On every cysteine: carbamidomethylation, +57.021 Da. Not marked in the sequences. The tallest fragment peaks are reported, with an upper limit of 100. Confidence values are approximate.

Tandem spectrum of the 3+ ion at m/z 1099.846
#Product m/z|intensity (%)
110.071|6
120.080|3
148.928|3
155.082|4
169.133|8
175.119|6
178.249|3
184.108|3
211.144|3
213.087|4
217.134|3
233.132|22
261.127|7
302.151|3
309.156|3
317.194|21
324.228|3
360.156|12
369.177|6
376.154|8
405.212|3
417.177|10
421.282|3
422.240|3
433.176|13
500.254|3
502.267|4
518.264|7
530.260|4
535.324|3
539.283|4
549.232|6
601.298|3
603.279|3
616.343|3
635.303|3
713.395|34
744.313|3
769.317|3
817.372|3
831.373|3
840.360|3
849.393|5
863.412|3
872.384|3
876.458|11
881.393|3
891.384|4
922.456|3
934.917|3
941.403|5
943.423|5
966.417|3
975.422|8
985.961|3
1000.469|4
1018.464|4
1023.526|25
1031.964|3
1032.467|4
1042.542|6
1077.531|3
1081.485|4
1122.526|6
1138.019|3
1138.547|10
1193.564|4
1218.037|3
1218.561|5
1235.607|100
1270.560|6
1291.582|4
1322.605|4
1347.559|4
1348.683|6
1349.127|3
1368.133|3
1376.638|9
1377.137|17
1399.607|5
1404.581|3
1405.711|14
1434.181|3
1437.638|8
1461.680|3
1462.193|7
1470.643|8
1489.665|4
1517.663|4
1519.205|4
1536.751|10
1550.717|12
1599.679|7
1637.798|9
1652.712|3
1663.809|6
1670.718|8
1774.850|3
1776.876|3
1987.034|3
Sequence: M(+15.99)IN(+0.98)GIGLFCHEFSHTMGLPDFYPIADAAR (99%)
Formula: C148H217N37O43S3
Monoisotopic mass: 3296.5093 Da
Bonds covered: 19 of 28
Interpreted peaks: {"175.119": "y1+", "317.194": "y3+", "616.343": "y6+", "713.395": "y7+", "876.458": "y8+", "1023.526": "y9+", "1138.547": "y10+", "1235.607": "y11+", "1348.683": "y12+", "1405.711": "y13+", "1536.751": "y14+", "1637.798": "y15+", "1774.850": "y16+", "1291.582": "y22++", "1376.638": "y24++", "1461.680": "y26++", "1519.205": "y27++", "261.127": "b2+", "376.154": "b3+", "433.176": "b4+", "603.279": "b6+", "881.393": "b15++", "975.422": "b17++", "1031.964": "b18++", "1368.133": "y24-NH3++", "369.177": "b4-CH4SO+", "539.283": "b6-CH4SO+", "872.384": "b15-H2O++", "966.417": "b17-H2O++", "233.132": "a2+", "211.144": "internal LP", "213.087": "internal PD", "302.151": "internal MGL", "360.156": "internal PDF", "110.071": "immonium H", "120.080": "immonium F", "1032.467": "b18++ M+1", "1377.137": "y24++ M+1", "1462.193": "y26++ M+1"}

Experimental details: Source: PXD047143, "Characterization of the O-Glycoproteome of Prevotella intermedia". In terms of species, the sample is from Prevotella intermedia ATCC 25611 = DSM 20706. Sample conditions: strain: ATCC 25611. Digestion was done with trypsin. MS used: Orbitrap Fusion Lumos.